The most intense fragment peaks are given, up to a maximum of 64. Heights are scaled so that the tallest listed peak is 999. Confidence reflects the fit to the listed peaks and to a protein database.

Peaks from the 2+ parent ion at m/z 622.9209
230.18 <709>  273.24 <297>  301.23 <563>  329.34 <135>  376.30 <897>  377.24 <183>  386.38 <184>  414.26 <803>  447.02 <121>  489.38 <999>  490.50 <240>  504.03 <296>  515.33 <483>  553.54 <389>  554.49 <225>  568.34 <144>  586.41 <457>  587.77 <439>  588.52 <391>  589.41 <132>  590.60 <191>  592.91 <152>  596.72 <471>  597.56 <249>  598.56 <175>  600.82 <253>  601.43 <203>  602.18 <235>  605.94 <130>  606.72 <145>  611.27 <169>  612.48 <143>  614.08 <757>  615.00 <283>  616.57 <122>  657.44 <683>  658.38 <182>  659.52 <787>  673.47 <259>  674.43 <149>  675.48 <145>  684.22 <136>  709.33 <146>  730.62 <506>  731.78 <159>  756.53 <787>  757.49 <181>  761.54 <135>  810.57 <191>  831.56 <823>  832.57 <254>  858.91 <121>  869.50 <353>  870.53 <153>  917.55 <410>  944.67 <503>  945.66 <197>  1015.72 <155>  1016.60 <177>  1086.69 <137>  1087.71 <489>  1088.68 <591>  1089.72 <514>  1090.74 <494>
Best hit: [TMT6plex]-AITAVALK[TMT6plex] (prob. 75%); else [TMT6plex]-AITAAVLK[TMT6plex] (prob. 20%); else [TMT6plex]-ALTAVALK[TMT6plex] (prob. 5%)
Observed mass: 1243.827 Da
Interpreted peaks (top candidate): 273.24 = a1, 301.23 = b1, 376.30 = y1, 377.24 = y1 iso1, 386.38 = a2, 414.26 = b2, 489.38 = y2, 490.50 = y2 iso1, 515.33 = b3, 568.34 = b4-H2O, 586.41 = b4, 614.08 = precursor-H2O²⁺, 659.52 = y4, 730.62 = y5, 731.78 = y5 iso1, 756.53 = b6, 757.49 = b6 iso1, 831.56 = y6, 832.57 = y6 iso1, 869.50 = b7, 870.53 = b7 iso1, 944.67 = y7, 945.66 = y7 iso1

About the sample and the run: Species: Homo sapiens. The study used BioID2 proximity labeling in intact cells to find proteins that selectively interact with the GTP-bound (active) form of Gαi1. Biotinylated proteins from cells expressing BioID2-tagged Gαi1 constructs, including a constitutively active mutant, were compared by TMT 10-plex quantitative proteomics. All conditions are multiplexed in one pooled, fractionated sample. The protease here was trypsin. Instrument and fragmentation method: Orbitrap Fusion, CID. Expect fragment mass errors of up to 0.5 m/z.